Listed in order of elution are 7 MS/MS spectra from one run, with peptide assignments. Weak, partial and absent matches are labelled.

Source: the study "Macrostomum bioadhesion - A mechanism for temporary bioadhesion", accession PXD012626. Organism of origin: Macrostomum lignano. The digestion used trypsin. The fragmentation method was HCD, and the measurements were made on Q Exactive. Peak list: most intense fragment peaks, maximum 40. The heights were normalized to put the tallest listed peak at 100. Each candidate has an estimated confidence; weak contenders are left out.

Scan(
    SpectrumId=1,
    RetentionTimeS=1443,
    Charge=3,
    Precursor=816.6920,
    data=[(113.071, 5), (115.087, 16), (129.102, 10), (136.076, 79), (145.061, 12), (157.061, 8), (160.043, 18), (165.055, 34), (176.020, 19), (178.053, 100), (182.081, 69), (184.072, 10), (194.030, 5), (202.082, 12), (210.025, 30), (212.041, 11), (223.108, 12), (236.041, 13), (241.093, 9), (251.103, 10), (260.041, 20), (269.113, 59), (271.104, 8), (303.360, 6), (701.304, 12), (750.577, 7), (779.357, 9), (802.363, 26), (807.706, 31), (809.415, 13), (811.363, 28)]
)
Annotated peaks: no assignments
Leading candidate: not identified

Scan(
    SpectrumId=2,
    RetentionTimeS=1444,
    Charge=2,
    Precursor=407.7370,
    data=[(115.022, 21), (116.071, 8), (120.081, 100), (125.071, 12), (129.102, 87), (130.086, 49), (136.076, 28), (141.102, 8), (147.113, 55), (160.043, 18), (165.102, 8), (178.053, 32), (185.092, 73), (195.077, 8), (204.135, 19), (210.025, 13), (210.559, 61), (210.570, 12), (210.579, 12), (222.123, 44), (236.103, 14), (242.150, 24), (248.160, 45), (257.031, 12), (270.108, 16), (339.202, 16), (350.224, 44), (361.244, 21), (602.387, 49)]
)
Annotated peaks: 147.113 = y1, 248.160 = y2, 361.244 = y3, 602.387 = y6, 350.224 = y7 2+, 270.108 = b3, 129.102 = y1-H2O, 130.086 = y1-NH3, 195.077 = b2-H2O, 185.092 = a2, 242.150 = int(GAL), 339.202 = int(PGAL)
Leading candidate: DPGALITK
Chance of being right: 95%
Calculated mass: 813.4596 Da; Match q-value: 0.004; Order taken from the database: A4-L5

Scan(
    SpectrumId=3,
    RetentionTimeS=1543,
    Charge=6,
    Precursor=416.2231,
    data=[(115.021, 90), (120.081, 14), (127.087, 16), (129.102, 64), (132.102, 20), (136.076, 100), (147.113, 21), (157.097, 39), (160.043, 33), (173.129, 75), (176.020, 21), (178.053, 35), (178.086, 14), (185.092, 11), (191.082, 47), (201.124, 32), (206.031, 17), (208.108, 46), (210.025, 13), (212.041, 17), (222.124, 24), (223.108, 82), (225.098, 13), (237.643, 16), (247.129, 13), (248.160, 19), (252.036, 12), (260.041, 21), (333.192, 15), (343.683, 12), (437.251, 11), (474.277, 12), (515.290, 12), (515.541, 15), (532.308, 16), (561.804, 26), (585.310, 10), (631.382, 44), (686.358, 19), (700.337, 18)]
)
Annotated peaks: 147.113 = y1, 474.277 = y5, 237.643 = y5 2+, 686.358 = y7, 343.683 = y7 2+, 561.804 = y11 2+, 129.102 = y1-H2O, 223.108 = a2, 437.251 = int(KPPN), 136.076 = imm(Y)
Leading candidate: SYSPPVRVPC(cam)VKPPNKPDGRGGK
Chance of being right: 60%

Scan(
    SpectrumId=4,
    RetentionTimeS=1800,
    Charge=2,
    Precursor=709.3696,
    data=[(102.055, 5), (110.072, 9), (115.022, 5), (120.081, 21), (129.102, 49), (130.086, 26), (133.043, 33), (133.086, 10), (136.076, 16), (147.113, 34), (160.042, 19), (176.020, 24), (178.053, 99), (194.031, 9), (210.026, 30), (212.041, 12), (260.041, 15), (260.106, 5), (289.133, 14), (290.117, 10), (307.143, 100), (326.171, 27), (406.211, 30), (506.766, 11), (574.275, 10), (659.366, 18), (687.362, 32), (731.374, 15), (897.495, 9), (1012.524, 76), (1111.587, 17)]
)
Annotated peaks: 147.113 = y1, 307.143 = y2, 406.211 = y3, 731.374 = y6, 574.275 = b5, 687.362 = b6, 897.495 = b8, 1012.524 = b9, 506.766 = b9 2+, 1111.587 = b10, 129.102 = y1-H2O, 130.086 = y1-NH3, 289.133 = y2-H2O, 290.117 = y2-NH3, 659.366 = a6, 260.106 = int(VC(cam)), 326.171 = int(PLD), 133.043 = imm(C(cam))
Leading candidate: SGIRC(cam)IPLDVC(cam)K
Chance of being right: 95%
Calculated mass: 1416.7217 Da; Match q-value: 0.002; Order taken from the database: S1-C5, P7-L8

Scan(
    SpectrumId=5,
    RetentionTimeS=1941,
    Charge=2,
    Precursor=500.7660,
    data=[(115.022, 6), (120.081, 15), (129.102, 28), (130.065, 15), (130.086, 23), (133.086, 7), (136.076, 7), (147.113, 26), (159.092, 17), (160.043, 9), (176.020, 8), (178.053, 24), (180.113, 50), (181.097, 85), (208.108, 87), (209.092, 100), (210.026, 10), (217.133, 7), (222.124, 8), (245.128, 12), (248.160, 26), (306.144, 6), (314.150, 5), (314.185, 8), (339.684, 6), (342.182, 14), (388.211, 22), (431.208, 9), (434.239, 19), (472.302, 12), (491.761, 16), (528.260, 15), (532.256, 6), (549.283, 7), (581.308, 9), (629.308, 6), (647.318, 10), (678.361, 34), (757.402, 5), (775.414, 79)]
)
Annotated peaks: 147.113 = y1, 248.160 = y2, 434.239 = y3, 581.308 = y4, 678.361 = y5, 339.684 = y5 2+, 775.414 = y6, 388.211 = y6 2+, 129.102 = y1-H2O, 130.086 = y1-NH3, 757.402 = y6-H2O, 208.108 = b2-H2O, 209.092 = b2-NH3, 306.144 = b3-NH3, 549.283 = b5-H2O, 491.761 = precursor-H2O 2+, 217.133 = int(PF-CO), 245.128 = int(PF), 342.182 = int(PPF), 431.208 = int(PFW), 528.260 = int(PPFW), 532.256 = int(PFWT), 629.308 = int(PPFWT), 120.081 = imm(F), 159.092 = imm(W)
Leading candidate: QPPPFWTK
Chance of being right: 98%
Calculated mass: 999.5178 Da; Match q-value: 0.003; Order taken from the database: Q1-P2

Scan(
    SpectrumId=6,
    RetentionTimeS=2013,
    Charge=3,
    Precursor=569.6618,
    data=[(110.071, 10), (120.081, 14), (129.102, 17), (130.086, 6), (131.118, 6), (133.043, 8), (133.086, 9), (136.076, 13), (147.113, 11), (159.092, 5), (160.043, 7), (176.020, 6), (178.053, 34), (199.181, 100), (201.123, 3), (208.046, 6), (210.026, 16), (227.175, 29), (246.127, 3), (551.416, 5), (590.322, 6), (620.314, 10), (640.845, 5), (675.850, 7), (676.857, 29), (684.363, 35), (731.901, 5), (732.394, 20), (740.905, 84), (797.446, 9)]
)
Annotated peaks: 147.113 = y1, 590.322 = y9 2+, 640.845 = y10 2+, 684.363 = y11 2+, 740.905 = y12 2+, 797.446 = y13 2+, 227.175 = b2, 129.102 = y1-H2O, 130.086 = y1-NH3, 675.850 = y11-NH3 2+, 731.901 = y12-H2O 2+, 732.394 = y12-NH3 2+, 199.181 = a2, 201.123 = int(IS), 120.081 = imm(F), 159.092 = imm(W)
Leading candidate: LIISTWRQFSARTK
Chance of being right: 90%
Calculated mass: 1705.9628 Da; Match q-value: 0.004; Order taken from the database: W6-T13

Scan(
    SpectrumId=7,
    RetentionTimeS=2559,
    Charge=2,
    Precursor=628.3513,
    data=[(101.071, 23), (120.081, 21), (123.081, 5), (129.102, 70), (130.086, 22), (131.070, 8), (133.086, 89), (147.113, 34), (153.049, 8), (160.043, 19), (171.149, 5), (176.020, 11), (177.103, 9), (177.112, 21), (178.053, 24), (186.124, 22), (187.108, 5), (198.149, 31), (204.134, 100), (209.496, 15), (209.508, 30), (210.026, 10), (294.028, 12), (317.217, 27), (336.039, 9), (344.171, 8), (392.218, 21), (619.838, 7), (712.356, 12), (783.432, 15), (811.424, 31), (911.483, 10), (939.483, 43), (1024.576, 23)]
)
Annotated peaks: 147.113 = y1, 204.134 = y2, 317.217 = y3, 712.356 = b6, 811.424 = b7, 939.483 = b8, 129.102 = y1-H2O, 130.086 = y1-NH3, 186.124 = y2-H2O, 187.108 = y2-NH3, 344.171 = b3-NH3, 177.103 = a2, 783.432 = a7, 911.483 = a8, 619.838 = precursor-NH3 2+, 101.071 = imm(Q), 120.081 = imm(F)
Leading candidate: GFRFFGVQIGK
Chance of being right: 95%
Calculated mass: 1254.6873 Da; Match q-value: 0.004; Order taken from the database: G1-G6